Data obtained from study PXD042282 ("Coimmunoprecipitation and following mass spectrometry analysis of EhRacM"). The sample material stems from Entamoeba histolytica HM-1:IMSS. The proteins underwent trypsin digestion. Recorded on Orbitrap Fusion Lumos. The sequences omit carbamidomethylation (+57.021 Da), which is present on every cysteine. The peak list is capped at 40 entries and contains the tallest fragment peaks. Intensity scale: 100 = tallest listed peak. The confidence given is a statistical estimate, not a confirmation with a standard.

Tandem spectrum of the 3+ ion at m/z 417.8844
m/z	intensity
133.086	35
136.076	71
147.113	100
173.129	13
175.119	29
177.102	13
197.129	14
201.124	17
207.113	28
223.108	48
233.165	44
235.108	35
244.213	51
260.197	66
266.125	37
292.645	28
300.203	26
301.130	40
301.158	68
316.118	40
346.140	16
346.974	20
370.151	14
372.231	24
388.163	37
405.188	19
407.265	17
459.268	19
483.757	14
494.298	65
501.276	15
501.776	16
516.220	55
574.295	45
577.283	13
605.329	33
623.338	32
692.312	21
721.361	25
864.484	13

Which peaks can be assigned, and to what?
mz,ion
136.076,immonium Y
147.113,y(1)
207.113,internal-SF-CO
223.108,a(2)
235.108,internal-SF
260.197,y(2)
266.125,internal-HQ
301.130,internal-YH
370.151,b(3)-H2O
388.163,b(3)
407.265,y(3)
494.298,y(4)
501.276,y(8)^2
501.776,y(8)^2 isotope
516.220,b(4)
574.295,y(9)-NH3^2
605.329,y(5)-H2O
623.338,y(5)
864.484,y(7)

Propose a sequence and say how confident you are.
SYHQIESFLK
Est. probability: 0.99

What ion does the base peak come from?
That peak, m/z 147.113, is y(1): the last residue (K), charge 1+.

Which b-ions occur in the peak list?
b3 and b4.

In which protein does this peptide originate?
NEDD8-activating enzyme E1 catalytic subunit (EHI_098550, C4LXD5), residues 4 to 13.

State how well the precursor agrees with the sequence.
Expected m/z 417.8838; deviation +1.5 ppm.